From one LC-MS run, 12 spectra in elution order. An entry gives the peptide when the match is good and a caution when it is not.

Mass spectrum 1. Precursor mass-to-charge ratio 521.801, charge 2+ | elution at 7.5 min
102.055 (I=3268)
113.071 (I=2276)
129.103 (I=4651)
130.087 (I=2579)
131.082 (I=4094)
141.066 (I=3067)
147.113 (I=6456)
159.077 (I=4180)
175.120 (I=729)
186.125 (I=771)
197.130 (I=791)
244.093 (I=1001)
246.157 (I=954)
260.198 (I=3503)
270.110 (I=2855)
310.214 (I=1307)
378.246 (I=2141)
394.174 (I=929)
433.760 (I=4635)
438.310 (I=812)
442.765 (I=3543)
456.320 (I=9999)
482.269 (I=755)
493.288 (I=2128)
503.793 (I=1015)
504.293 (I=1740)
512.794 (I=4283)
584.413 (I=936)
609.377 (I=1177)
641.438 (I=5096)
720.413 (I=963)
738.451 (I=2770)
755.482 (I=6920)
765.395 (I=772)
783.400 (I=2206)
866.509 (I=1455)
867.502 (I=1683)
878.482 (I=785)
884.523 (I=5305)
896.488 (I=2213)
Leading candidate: GTENGKPVLK, 0.99
Calculated monoisotopic mass: 1041.5819 Da | Share of listed intensity explained: 90% | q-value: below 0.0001 | Measured neutral mass: 1041.587 Da
Peak labels: 147.113 (y1), 260.198 (y2), 456.320 (y4), 584.413 (y5), 641.438 (y6), 755.482 (y7), 378.246 (y7++), 884.523 (y8), 442.765 (y8++), 493.288 (y9++), 159.077 (b2), 783.400 (b8), 896.488 (b9), 129.103 (y1-H2O), 130.087 (y1-NH3), 438.310 (y4-H2O), 738.451 (y7-NH3), 866.509 (y8-H2O), 867.502 (y8-NH3), 433.760 (y8-H2O++), 141.066 (b2-H2O), 270.110 (b3-H2O), 765.395 (b8-H2O), 878.482 (b9-H2O), 131.082 (a2), 512.794 (p-H2O++), 186.125 (int GK), 197.130 (int PV), 244.093 (int EN), 310.214 (int PVL), 102.055 (Imm-E)

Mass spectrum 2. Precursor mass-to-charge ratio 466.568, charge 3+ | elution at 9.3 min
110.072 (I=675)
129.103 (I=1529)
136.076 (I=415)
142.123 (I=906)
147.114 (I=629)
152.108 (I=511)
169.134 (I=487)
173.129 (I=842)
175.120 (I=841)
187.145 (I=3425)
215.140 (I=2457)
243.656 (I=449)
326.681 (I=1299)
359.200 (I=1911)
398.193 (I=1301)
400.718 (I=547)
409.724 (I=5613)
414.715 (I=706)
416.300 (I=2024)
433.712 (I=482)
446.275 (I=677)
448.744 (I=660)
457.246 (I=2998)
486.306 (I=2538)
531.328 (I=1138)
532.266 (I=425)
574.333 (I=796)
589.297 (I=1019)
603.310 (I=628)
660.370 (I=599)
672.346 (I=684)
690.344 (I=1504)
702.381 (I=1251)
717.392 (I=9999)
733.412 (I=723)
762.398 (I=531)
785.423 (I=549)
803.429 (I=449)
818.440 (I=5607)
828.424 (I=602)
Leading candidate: SLRDAHDAVEER, 0.90
Calculated monoisotopic mass: 1396.6695 Da | Share of listed intensity explained: 8% | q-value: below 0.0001 | Measured neutral mass: 1396.682 Da
Peak labels: 175.120 (y1), 603.310 (y5), 398.193 (b7++), 433.712 (b8++), 173.129 (a2), 110.072 (Imm-H)

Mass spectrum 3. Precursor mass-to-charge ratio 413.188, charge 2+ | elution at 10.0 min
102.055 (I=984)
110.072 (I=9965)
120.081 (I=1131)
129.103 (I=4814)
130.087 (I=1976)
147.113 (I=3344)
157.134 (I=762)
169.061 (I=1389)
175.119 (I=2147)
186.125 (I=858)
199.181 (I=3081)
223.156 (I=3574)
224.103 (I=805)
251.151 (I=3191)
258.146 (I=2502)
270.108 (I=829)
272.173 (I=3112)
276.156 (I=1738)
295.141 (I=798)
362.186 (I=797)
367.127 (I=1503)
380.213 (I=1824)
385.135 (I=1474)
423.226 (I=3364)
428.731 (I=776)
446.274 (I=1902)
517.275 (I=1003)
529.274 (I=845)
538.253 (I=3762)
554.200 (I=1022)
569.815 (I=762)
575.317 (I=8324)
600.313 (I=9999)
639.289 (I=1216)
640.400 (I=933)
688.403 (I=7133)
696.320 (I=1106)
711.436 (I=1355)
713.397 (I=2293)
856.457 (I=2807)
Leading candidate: EGTDFEK, 0.99
Calculated monoisotopic mass: 824.3552 Da | Share of listed intensity explained: 28% | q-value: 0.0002 | Measured neutral mass: 824.361 Da
Peak labels: 147.113 (y1), 276.156 (y2), 423.226 (y3), 538.253 (y4), 696.320 (y6), 129.103 (y1-H2O), 130.087 (y1-NH3), 258.146 (y2-H2O), 169.061 (b2-H2O), 270.108 (b3-H2O), 385.135 (b4-H2O), 102.055 (a1), 120.081 (Imm-F)

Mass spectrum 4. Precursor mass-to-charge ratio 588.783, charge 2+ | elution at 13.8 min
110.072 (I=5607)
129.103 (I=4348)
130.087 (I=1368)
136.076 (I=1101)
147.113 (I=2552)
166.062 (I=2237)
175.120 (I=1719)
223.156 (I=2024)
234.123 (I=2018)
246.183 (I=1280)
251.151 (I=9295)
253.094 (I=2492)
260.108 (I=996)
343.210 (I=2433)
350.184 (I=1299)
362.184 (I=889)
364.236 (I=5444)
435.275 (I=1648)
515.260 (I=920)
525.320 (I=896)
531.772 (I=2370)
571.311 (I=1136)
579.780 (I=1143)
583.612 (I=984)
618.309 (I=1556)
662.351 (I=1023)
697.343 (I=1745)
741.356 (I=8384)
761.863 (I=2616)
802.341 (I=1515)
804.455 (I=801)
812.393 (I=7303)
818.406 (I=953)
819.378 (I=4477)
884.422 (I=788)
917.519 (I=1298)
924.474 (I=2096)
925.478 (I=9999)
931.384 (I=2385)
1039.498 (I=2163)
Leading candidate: HDGLTYDEVK, 0.99
Calculated monoisotopic mass: 1175.5459 Da | Share of listed intensity explained: 27% | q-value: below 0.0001 | Measured neutral mass: 1175.551 Da
Peak labels: 147.113 (y1), 246.183 (y2), 924.474 (y8), 1039.498 (y9), 253.094 (b2), 802.341 (b7), 931.384 (b8), 129.103 (y1-H2O), 130.087 (y1-NH3), 579.780 (p-H2O++), 110.072 (Imm-H), 136.076 (Imm-Y)
Likely interfering peptide: LHLAPEGDAPR, 2+, precursor 588.31. Ions: 175.120 (y1), 251.151 (b2), 343.210 (y3), 364.236 (b3), 435.275 (b4), 515.260 (y5), 741.356 (y7), 812.393 (y8), 925.478 (y9)

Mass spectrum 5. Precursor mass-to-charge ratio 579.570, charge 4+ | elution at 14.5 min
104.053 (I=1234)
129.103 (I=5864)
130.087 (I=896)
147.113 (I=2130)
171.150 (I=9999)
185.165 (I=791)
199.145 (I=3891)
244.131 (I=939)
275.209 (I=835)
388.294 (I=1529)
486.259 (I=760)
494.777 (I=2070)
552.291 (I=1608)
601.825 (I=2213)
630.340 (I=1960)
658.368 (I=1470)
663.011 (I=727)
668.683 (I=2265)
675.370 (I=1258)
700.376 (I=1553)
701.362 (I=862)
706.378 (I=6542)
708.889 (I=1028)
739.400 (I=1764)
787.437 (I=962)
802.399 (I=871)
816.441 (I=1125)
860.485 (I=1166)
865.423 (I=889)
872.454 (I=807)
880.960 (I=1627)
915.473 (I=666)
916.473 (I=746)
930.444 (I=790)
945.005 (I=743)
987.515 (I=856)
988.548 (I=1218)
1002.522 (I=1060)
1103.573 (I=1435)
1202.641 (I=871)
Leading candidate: no confident match
Measured neutral mass: 2314.251 Da

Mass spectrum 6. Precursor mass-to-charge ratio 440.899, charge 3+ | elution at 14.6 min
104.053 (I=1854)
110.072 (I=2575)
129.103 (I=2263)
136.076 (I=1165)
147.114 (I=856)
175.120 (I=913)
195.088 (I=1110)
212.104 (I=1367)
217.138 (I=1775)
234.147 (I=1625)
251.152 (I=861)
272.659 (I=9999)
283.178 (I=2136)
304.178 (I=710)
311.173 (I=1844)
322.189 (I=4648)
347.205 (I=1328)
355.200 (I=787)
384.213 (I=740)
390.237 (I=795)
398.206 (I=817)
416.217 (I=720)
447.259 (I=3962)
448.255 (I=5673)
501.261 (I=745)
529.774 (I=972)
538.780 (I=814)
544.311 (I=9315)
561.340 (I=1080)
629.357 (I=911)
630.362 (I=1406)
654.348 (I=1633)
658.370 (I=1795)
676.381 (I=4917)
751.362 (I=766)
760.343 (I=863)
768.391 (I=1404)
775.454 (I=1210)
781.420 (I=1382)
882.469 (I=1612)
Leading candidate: MIGHTGYITTAR, 0.99
Calculated monoisotopic mass: 1319.6656 Da | Share of listed intensity explained: 53% | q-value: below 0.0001 | Measured neutral mass: 1319.675 Da
Peak labels: 175.120 (y1), 347.205 (y3), 448.255 (y4), 561.340 (y5), 781.420 (y7), 882.469 (y8), 538.780 (y10++), 760.343 (b7), 544.311 (y5-NH3), 272.659 (y5-NH3++), 501.261 (y9-H2O++), 529.774 (y10-H2O++), 217.138 (a2), 195.088 (int GH), 104.053 (Imm-M), 110.072 (Imm-H), 136.076 (Imm-Y)
Likely interfering peptide: AIHPVTGVPGGVSK, 3+, precursor 440.26. Ions: 147.114 (y1), 234.147 (y2), 322.189 (b3), 390.237 (y4), 447.259 (y5), 676.381 (b7), 775.454 (b8)

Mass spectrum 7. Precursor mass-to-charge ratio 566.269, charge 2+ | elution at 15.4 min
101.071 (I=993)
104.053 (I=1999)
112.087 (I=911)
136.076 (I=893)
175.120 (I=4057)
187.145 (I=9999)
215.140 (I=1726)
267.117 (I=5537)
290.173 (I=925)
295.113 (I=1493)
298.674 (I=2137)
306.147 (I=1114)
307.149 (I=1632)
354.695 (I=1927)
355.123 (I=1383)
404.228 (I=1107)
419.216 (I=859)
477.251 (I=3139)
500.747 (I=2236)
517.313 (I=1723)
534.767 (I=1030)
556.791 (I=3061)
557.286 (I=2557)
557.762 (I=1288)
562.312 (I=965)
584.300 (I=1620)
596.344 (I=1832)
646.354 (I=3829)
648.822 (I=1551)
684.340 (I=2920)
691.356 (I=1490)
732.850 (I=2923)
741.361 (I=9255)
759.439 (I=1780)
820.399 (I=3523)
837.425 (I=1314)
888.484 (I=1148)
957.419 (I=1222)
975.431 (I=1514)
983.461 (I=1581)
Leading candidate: MYEEFTRR, 0.99
Calculated monoisotopic mass: 1130.5179 Da | Share of listed intensity explained: 34% | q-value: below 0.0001 | Measured neutral mass: 1130.523 Da
Peak labels: 175.120 (y1), 290.173 (y4++), 354.695 (y5++), 837.425 (y6), 419.216 (y6++), 500.747 (y7++), 295.113 (b2), 957.419 (b7), 562.312 (y4-NH3), 691.356 (y5-NH3), 820.399 (y6-NH3), 983.461 (y7-NH3), 267.117 (a2), 104.053 (Imm-M), 112.087 (Imm-R-NH3), 136.076 (Imm-Y)
Likely interfering peptide: QNEIEIQTR, 2+, precursor 565.80. Ions: 404.228 (y3), 517.313 (y4), 646.354 (y5), 759.439 (y6), 888.484 (y7)

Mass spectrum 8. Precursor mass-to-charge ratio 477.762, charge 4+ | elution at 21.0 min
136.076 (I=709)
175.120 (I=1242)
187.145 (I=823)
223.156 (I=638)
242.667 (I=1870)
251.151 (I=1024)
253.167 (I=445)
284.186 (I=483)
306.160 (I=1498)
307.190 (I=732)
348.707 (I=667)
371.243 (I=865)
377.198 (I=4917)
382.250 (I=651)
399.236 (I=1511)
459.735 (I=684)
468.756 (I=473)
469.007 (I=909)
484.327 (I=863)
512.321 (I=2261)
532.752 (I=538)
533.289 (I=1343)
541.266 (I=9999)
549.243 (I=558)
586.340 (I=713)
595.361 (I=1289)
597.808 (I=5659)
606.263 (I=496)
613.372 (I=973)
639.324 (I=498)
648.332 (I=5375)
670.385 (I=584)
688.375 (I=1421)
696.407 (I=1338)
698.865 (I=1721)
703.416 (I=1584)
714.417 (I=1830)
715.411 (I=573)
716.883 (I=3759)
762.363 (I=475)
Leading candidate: LREITTIYRNDGVAMR, 0.99
Calculated monoisotopic mass: 1907.0047 Da | Share of listed intensity explained: 80% | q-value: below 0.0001 | Measured neutral mass: 1907.019 Da
Peak labels: 175.120 (y1), 306.160 (y2), 377.198 (y3), 533.289 (y5), 762.363 (y7), 459.735 (y8++), 541.266 (y9++), 597.808 (y10++), 648.332 (y11++), 399.236 (b3), 512.321 (b4), 613.372 (b5), 307.190 (b5++), 714.417 (b6), 688.375 (b11++), 716.883 (b12++), 532.752 (y9-NH3++), 639.324 (y11-H2O++), 253.167 (b2-NH3), 595.361 (b5-H2O), 696.407 (b6-H2O), 348.707 (b6-H2O++), 371.243 (a3), 484.327 (a4), 549.243 (int YRND), 136.076 (Imm-Y)

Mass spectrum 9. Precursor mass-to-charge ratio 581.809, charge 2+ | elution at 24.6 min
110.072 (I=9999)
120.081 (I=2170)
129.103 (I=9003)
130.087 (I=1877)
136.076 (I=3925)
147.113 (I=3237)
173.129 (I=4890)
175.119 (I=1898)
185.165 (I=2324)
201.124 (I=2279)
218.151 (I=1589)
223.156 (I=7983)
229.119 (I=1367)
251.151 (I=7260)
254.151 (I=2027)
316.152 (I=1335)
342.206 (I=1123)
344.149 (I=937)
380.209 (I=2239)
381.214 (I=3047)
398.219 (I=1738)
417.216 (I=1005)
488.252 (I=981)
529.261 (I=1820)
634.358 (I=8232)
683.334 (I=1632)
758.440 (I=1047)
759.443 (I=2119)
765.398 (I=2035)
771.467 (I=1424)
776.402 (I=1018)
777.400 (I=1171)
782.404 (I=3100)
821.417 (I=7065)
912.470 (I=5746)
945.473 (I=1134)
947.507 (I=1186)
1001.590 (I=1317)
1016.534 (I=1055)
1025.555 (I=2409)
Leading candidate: HLFMPGVYAK, 0.99
Calculated monoisotopic mass: 1161.6005 Da | Share of listed intensity explained: 73% | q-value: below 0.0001 | Measured neutral mass: 1161.603 Da
Peak labels: 147.113 (y1), 218.151 (y2), 381.214 (y3), 634.358 (y6), 765.398 (y7), 912.470 (y8), 1025.555 (y9), 251.151 (b2), 398.219 (b3), 529.261 (b4), 683.334 (b6), 782.404 (b7), 945.473 (b8), 129.103 (y1-H2O), 130.087 (y1-NH3), 201.124 (y2-NH3), 380.209 (b3-H2O), 223.156 (a2), 254.151 (int PGV), 417.216 (int PGVY), 488.252 (int PGVYA), 110.072 (Imm-H), 120.081 (Imm-F), 136.076 (Imm-Y)

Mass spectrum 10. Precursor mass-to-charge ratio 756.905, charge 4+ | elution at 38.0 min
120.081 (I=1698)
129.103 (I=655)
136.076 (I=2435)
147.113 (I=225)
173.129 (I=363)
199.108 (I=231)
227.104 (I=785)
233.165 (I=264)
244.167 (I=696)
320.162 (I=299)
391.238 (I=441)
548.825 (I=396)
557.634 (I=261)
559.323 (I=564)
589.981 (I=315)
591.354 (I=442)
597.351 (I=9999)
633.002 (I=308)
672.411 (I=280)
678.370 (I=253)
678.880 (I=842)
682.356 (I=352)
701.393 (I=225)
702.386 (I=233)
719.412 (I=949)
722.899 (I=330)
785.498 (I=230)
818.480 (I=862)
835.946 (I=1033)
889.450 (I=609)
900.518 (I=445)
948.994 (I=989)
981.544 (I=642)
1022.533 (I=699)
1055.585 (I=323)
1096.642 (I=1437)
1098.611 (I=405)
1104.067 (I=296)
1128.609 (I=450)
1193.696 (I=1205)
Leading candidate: KIDRDELLDKFAPEPEFYVQTVFPK, 0.90
Calculated monoisotopic mass: 3023.5644 Da | Share of listed intensity explained: 46% | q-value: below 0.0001 | Measured neutral mass: 3023.591 Da
Peak labels: 147.113 (y1), 244.167 (y2), 391.238 (y3), 591.354 (y5), 719.412 (y6), 818.480 (y7), 981.544 (y8), 1128.609 (y9), 722.899 (b12++), 835.946 (b14++), 557.634 (b14+++), 589.981 (b15+++), 948.994 (b16++), 633.002 (b16+++), 1022.533 (b17++), 1104.067 (b18++), 129.103 (y1-H2O), 701.393 (y6-H2O), 702.386 (y6-NH3), 678.370 (b11-H2O++), 199.108 (int PE-CO), 227.104 (int PE), 120.081 (Imm-F), 136.076 (Imm-Y)
Likely interfering peptide: GVYPPVDILPSLSR, 2+, precursor 756.93. Ions: 320.162 (b3), 559.323 (y5), 672.411 (y6), 785.498 (y7), 900.518 (y8), 1096.642 (y10), 1193.696 (y11)

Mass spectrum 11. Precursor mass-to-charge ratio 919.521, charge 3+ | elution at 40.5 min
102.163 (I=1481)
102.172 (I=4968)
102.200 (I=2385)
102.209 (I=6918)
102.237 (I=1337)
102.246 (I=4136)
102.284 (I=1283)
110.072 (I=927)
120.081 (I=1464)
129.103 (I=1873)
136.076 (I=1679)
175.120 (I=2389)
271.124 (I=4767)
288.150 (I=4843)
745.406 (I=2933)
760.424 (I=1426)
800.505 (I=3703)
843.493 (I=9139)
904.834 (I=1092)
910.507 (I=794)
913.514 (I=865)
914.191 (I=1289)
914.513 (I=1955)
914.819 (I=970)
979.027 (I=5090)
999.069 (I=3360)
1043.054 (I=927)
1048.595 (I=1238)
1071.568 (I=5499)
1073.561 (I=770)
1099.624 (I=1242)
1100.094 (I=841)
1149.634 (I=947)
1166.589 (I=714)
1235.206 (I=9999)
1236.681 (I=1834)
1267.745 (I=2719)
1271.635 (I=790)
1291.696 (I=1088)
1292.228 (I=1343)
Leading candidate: MRPYLVPVDVYRPAAIDQLVTLAR, 0.90
Calculated monoisotopic mass: 2755.5207 Da | Share of listed intensity explained: 59% | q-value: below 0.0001 | Measured neutral mass: 2755.541 Da
Peak labels: 175.120 (y1), 800.505 (y7), 1267.745 (y12), 843.493 (y15++), 999.069 (y18++), 1048.595 (y19++), 1235.206 (y22++), 288.150 (b2), 760.424 (b6), 1071.568 (b9), 745.406 (b12++), 979.027 (b17++), 1043.054 (b18++), 271.124 (b2-NH3), 913.514 (p-H2O+++), 136.076 (Imm-Y)

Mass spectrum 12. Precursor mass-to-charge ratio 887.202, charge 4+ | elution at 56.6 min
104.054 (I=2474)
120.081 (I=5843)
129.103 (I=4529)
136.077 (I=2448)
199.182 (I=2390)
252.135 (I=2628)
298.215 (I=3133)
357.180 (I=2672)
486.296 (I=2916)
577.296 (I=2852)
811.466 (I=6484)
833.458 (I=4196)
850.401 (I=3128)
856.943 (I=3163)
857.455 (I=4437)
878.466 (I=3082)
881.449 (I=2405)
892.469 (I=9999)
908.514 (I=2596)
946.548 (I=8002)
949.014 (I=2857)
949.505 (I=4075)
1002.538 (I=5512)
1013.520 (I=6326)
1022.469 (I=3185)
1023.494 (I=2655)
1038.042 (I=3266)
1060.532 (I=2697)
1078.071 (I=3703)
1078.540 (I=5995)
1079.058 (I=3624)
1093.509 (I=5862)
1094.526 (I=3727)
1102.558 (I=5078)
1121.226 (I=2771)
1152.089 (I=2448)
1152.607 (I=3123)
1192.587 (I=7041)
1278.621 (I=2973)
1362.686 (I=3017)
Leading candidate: VSEDAAKMFVEALEEIAMDIAKEAADLSKHAGR, 0.60; anything else, 0.40
Measured neutral mass: 3544.779 Da
Peak labels: 856.943 (y16++), 892.469 (y17++), 949.014 (y18++), 1013.520 (y19++), 1078.071 (y20++), 1078.540 (b10), 1278.621 (b12), 1060.532 (b10-H2O), 104.054 (Imm-M), 120.081 (Imm-F)

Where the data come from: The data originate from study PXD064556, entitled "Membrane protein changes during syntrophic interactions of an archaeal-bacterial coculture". The study covers Nitratidesulfovibrio vulgaris str. Hildenborough and Methanococcus maripaludis S2. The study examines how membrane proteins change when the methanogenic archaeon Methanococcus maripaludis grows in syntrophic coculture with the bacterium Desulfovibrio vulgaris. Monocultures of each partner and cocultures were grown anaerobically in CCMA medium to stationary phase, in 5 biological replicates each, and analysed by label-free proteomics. Recorded for this sample: material: whole cells; medium: CCMA medium, anaerobic, 37 °C; time: stationary phase. The digestion used trypsin. These are HCD spectra acquired on Orbitrap Exploris 480.